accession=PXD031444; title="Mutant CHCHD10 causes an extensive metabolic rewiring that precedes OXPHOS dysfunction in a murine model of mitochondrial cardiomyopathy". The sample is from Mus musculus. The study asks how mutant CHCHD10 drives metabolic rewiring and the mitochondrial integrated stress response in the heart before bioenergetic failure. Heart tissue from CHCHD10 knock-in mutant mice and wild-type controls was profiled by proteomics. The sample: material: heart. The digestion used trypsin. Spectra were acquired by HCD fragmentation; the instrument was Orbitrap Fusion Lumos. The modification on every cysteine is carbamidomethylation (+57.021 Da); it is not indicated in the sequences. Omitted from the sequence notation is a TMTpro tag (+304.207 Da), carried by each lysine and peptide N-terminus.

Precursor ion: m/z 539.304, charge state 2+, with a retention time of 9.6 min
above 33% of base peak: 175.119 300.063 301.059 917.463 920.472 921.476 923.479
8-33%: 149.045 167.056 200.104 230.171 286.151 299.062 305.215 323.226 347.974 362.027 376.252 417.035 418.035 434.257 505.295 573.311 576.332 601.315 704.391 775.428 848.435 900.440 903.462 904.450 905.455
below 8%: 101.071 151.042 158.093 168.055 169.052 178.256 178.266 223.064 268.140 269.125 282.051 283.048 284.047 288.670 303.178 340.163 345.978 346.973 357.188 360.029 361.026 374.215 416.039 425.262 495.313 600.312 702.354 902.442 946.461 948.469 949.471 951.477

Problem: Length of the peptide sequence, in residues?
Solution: A total of 7 residues.

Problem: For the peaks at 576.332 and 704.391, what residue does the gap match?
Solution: gap=128.059; residue=glutamine (Q); residue mass=128.059

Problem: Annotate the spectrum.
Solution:
175.119: y1
303.178: y2
374.215: y3
573.311: y5
702.354: y6
376.252: b1
505.295: b2
576.332: b3
704.391: b4
775.428: b5
158.093: y1-17
286.151: y2-17
357.188: y3-17
101.071: immonium Q
305.215: cleaved tag

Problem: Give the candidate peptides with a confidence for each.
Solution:
#1 AEAQAQR, probability 0.99

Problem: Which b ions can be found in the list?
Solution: b1, b2, b3, b4 and b5.

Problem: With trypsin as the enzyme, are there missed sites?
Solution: No site was missed.

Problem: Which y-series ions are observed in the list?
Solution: y1, y2, y3, y5 and y6.